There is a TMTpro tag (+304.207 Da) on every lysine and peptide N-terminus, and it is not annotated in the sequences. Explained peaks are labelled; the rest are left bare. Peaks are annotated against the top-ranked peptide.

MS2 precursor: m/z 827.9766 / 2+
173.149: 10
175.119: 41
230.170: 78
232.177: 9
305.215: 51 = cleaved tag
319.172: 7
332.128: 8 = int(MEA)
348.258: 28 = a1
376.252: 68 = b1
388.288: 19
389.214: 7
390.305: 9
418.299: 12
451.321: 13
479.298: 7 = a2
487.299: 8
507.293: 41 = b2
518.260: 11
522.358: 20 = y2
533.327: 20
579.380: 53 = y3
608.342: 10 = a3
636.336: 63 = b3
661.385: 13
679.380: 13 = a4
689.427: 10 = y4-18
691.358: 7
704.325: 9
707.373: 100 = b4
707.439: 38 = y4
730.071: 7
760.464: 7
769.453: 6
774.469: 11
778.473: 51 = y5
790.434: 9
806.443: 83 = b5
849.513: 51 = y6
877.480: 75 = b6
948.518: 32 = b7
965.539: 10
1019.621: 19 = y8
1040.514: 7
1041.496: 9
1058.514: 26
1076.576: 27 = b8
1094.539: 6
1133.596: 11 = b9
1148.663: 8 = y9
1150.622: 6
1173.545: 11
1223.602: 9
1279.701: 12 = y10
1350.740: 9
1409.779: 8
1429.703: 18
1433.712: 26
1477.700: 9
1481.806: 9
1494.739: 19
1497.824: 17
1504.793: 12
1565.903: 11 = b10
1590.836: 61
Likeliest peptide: AMEAVAAQGKA
Posterior probability: 99%
Modified residues: only the fixed ones
Monoisotopic mass: 1653.9369 Da
Mass error: +1.0 ppm
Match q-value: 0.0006
From protein: Phosphoglycerate mutase 2 (Pgam2, O70250)
Protein positions: 242-252
Observed mass: 1653.939 Da
Cleavage: one end was not made by the enzyme

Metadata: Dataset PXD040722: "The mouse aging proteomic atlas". Source organism: Mus musculus. Digest: trypsin. Acquired on Orbitrap Fusion Lumos.